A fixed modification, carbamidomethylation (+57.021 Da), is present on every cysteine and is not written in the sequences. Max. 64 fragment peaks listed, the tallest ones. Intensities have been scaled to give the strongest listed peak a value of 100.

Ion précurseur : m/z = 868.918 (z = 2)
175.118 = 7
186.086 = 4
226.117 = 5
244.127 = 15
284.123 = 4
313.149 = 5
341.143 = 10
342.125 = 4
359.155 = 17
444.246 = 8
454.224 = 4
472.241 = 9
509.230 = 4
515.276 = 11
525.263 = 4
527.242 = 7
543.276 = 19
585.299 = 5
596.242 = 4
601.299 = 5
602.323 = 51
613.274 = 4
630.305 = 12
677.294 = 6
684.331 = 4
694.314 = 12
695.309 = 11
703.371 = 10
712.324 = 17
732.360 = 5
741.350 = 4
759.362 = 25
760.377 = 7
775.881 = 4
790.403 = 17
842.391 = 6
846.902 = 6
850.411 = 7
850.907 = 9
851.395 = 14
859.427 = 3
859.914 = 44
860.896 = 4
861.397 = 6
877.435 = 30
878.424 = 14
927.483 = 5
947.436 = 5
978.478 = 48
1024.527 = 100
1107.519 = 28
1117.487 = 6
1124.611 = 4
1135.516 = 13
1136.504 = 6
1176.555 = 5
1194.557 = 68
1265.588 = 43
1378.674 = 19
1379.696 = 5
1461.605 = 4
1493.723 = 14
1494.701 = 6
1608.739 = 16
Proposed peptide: KDDLASETSSTPGTATR, 0.99
Calculated monoisotopic mass: 1735.8224 Da; Protein match: Ribosomal L1 domain-containing protein 1 (Rsl1d1, G3GWL7); Location: 306-322; Species: Cricetulus griseus; Measured neutral mass: 1735.821 Da; Order taken from the database: P12-T16
Matched peaks:
175.118,y1
602.323,y6
703.371,y7
790.403,y8
877.435,y9
978.478,y10
1107.519,y11
1194.557,y12
1265.588,y13
1378.674,y14
1493.723,y15
1608.739,y16
244.127,b2
359.155,b3
472.241,b4
543.276,b5
630.305,b6
759.362,b7
947.436,b9
1135.516,b11
585.299,y6-NH3
859.427,y9-H2O
1176.555,y12-H2O
226.117,b2-H2O
341.143,b3-H2O
342.125,b3-NH3
454.224,b4-H2O
525.263,b5-H2O
613.274,b6-NH3
741.350,b7-H2O
842.391,b8-H2O
509.230,b10-NH3++
1117.487,b11-H2O
444.246,a4
859.914,precursor-H2O++

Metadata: The biological source of the sample is Cricetulus griseus. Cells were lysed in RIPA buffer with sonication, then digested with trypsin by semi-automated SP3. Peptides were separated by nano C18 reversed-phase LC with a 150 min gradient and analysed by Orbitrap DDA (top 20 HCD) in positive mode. Conditions of this sample: strain: CHO-K1 (monoclonal antibody producing); material: cells; medium: SFM-II; treatment: temperature shift to 31 °C. Proteolysis was carried out with trypsin. The peptide ions were fragmented by HCD; the mass spectrometer was Orbitrap Eclipse.